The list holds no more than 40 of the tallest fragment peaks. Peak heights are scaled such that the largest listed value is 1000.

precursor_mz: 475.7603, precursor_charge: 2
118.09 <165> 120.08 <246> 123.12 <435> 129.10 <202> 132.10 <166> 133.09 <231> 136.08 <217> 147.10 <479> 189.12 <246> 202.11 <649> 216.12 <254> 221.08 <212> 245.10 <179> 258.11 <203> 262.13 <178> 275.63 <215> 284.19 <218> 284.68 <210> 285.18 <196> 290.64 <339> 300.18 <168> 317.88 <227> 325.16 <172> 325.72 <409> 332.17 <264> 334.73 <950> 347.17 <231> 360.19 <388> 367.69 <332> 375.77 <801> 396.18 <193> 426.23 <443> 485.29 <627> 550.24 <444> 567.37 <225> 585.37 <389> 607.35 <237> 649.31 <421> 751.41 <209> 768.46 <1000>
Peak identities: y1 118.09, y2 189.12, b6(2+) 325.16, y8(2+) 426.23, y6 607.35, b6 649.31
Top hit: VPM(ox)PAHIAV
Estimated confidence: 90%
Modifications: oxidation on M3
Chemical formula: C43H71N11O11S
Mass error: +0.6 ppm
Share of listed intensity explained: 13%
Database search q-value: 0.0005
Species: Homo sapiens
Measured neutral mass: 949.506 Da

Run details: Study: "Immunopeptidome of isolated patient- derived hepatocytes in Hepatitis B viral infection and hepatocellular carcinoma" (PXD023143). The specimen is from Homo sapiens. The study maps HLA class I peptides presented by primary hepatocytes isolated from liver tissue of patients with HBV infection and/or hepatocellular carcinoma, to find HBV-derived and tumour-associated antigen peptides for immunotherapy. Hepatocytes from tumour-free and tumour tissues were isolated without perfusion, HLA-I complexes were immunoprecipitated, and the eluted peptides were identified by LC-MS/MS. Sample details: extract: HLA-I bound peptides (immunoprecipitation). Digestion: none; peptides measured without protease treatment. The fragmentation method was HCD, and the measurements were made on Orbitrap Fusion Lumos.